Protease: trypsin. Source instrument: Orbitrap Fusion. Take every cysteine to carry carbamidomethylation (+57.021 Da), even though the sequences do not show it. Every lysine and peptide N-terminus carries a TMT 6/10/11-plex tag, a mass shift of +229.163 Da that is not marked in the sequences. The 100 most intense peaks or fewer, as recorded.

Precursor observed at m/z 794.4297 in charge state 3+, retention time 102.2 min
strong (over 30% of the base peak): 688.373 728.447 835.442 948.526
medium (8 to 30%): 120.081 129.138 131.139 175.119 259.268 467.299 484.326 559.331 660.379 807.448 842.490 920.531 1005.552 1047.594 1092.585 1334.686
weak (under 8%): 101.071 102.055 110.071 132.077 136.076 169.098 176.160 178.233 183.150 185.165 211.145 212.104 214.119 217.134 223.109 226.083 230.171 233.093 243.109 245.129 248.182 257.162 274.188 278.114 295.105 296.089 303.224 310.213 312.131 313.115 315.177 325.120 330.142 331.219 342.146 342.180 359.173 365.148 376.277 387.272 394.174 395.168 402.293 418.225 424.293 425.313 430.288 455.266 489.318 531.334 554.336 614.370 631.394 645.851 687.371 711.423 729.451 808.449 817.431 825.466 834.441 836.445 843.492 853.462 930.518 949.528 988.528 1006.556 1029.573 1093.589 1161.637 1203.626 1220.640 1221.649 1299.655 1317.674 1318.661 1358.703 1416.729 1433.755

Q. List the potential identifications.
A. TVEEFIVNQSYNPFPLVR - 0.99

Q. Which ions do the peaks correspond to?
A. 835.442 b5, 688.373 b4, 948.526 b6, 728.447 y6, 484.326 y4, 1092.585 y9, 807.448 a5, 842.490 y7, 1005.552 y8, 1047.594 b7, 120.081 Imm-F, 559.331 b3, 467.299 y4-NH3, 1334.686 y11, 175.119 y1, 129.138 reporter ion, 660.379 a4, 920.531 a6, 131.139 reporter ion, 136.076 Imm-Y, 230.171 cleaved tag, 430.288 b2, 949.528 b6 13C, 1220.640 y10, 331.219 b1, 1161.637 b8, 729.451 y6 13C, 1203.626 y10-NH3, 631.394 y5, 243.109 internal NQ, 836.445 b5 13C, 211.145 internal PL, 825.466 y7-NH3, 217.134 internal PF-CO, 711.423 y6-NH3, 808.449 a5 13C, 1093.589 y9 13C, 1006.556 y8 13C, 183.150 internal PL-CO, 1433.755 y12, 310.213 internal PLV, 312.131 internal NQS-H2O, 257.162 y2-NH3, 214.119 internal VN, 245.129 internal PF, 817.431 b5-H2O, 278.114 internal YN, 531.334 a3, 1416.729 y12-NH3, 274.188 y2, 843.492 y7 13C, 455.266 internal PFPL, 554.336 internal PFPLV, 342.180 internal VNQ, 330.142 internal NQS, 930.518 b6-H2O, 387.272 y3, 212.104 internal NP, 614.370 y5-NH3, 359.173 internal NPF, 101.071 Imm-Q, 102.055 Imm-E, 303.224 a1, 365.148 internal SYN, 402.293 a2, 1221.649 y10 13C, 988.528 y8-NH3